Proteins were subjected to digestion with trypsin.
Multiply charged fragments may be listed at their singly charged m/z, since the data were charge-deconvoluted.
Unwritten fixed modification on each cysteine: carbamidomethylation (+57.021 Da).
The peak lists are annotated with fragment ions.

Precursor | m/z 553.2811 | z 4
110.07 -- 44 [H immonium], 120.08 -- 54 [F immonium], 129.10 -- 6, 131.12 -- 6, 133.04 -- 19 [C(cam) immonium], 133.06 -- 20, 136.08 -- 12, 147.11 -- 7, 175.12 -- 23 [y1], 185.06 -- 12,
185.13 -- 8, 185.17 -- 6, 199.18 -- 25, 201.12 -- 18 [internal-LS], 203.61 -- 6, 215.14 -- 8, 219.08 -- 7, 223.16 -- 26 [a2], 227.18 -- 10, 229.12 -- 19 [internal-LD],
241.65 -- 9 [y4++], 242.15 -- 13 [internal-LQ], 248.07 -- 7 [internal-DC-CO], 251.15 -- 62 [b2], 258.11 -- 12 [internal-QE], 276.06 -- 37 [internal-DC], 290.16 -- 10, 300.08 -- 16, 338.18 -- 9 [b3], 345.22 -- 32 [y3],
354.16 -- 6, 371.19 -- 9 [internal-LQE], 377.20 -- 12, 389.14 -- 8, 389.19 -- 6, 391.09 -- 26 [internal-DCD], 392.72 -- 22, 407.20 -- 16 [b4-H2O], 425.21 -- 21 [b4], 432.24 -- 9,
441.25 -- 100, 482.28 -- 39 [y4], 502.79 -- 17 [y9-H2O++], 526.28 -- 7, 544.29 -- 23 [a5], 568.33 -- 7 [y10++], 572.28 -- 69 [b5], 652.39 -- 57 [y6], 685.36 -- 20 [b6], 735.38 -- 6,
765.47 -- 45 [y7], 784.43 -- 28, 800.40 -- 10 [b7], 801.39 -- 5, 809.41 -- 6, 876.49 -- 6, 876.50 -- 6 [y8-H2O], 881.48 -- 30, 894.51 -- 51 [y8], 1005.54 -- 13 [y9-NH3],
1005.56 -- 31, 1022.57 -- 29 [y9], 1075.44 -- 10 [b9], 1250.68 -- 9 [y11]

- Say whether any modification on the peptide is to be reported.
  No, there is none to report.

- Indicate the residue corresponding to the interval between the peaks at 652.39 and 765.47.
  Difference 113.08, in line with leucine or isoleucine (L/I) (residue mass 113.08).

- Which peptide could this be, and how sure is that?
  HLSSFLDCDLQELVAHGLR
Match probability: 0.99

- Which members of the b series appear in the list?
  b2, b3, b4, b5, b6, b7 and b9.

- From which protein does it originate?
  Proteasome subunit alpha type-1 (SFRICE_031615, A0A2H1WGV2, Spodoptera frugiperda), residues 205 to 223; it is shared, with other genes numbering 3.

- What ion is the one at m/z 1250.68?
  The peak at m/z 1250.68 is the ion y11, which here means the last 11 residues (DLQELVAHGLR), charge 1+.

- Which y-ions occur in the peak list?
  y1, y3, y4, y6, y7, y8, y9, y10 and y11.